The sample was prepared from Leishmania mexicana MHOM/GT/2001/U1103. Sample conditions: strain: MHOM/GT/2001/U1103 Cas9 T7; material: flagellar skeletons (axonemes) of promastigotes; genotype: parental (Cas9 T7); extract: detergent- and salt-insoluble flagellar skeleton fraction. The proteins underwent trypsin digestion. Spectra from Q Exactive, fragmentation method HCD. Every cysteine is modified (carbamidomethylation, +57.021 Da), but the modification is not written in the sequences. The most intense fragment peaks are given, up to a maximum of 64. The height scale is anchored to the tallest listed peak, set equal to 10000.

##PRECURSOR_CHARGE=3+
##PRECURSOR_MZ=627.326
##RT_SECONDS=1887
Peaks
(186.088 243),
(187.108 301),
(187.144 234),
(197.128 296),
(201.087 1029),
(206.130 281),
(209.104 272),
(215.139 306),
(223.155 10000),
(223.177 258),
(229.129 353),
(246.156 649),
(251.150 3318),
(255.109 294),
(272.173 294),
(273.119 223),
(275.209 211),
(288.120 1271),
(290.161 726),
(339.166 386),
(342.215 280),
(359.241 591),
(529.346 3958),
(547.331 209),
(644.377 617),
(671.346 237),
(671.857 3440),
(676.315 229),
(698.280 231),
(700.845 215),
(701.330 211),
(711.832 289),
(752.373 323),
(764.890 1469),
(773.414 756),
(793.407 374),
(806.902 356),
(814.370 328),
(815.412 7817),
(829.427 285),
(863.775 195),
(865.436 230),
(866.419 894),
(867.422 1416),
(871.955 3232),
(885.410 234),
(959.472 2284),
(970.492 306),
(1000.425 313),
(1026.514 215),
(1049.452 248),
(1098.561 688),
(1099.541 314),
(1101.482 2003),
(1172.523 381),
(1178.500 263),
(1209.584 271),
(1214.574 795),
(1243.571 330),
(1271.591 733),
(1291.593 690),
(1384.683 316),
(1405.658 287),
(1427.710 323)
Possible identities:
- HITADVQRGEEDAVLAR (0.99)
PTMs: none; Elemental formula: C78H130N26O28; Calculated monoisotopic mass: 1878.9548 Da; Matched intensity: 71%; Bond coverage: 11 of 16; Species: Leishmania mexicana; Residues the ladder does not order: A4-D5, V6-R8, G9-E10, A16-R17
Matched peaks: int(IT-CO) (187.144), int(IT-H2O) (197.128), int(IT) (215.139), a2 (223.155), y2-NH3 (229.129), y2 (246.156), b2 (251.150), int(TAD) (288.120), y3-NH3 (342.215), y3 (359.241), y5 (529.346), y6 (644.377), y12++ (671.857), b12++ (676.315), b13++ (711.832), y14++ (764.890), y7 (773.414), y15-NH3++ (806.902), y15++ (815.412), y16++ (871.955), y9 (959.472), y10-NH3 (1098.561)